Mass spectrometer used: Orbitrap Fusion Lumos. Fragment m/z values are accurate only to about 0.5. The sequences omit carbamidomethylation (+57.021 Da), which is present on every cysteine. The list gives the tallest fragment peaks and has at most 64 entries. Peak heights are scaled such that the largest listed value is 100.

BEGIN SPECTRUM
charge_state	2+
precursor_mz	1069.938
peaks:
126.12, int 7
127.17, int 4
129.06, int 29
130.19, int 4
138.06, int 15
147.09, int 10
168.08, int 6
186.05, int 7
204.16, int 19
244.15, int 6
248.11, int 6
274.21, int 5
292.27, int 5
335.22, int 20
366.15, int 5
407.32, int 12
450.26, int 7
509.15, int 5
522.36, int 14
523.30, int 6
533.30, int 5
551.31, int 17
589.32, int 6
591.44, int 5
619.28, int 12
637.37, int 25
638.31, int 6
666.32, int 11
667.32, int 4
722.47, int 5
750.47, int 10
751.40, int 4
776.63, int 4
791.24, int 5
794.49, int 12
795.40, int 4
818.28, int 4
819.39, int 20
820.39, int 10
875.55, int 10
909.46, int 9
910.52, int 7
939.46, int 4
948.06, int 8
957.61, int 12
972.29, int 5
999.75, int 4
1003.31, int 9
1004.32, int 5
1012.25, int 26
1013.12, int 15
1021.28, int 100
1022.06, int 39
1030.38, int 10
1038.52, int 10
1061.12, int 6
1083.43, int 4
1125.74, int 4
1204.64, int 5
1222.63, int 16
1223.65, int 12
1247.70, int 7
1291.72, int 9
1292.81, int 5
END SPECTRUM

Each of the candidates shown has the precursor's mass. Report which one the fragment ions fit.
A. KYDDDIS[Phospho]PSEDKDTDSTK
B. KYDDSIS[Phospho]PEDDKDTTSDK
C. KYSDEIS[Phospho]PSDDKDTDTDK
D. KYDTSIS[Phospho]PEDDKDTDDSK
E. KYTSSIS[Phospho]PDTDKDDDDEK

The answer is KYDDDIS[Phospho]PSEDKDTDSTK, option A.

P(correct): 95%
Interpreted peaks: 1021.28 [p-H3PO4++], 637.37 [b5], 819.39 [b7-H3PO4], 335.22 [y3], 551.31 [y5], 1222.63 [y11], 522.36 [b4], 794.49 [y7], 407.32 [b3], 619.28 [b5-H2O], 1223.65 [y11 M+1], 666.32 [y6], 875.55 [y16-H3PO4++], 820.39 [b7-H3PO4 M+1], 750.47 [b6], 147.09 [y1], 1038.52 [y9], 1291.72 [y12-H3PO4], 909.46 [y8], 948.06 [b17-H3PO4++], 450.26 [y4], 1247.70 [b11-H3PO4], 638.31 [b5 M+1], 248.11 [y2], 1061.12 [p-H2O++], 523.30 [b4 M+1], 274.21 [b2-H2O], 1204.64 [y11-H2O], 722.47 [a6], 533.30 [y5-H2O], 1292.81 [y12-H3PO4 M+1], 292.27 [b2], 751.40 [b6 M+1], 795.40 [y7 M+1], 1083.43 [b9-H2O], 667.32 [y6 M+1]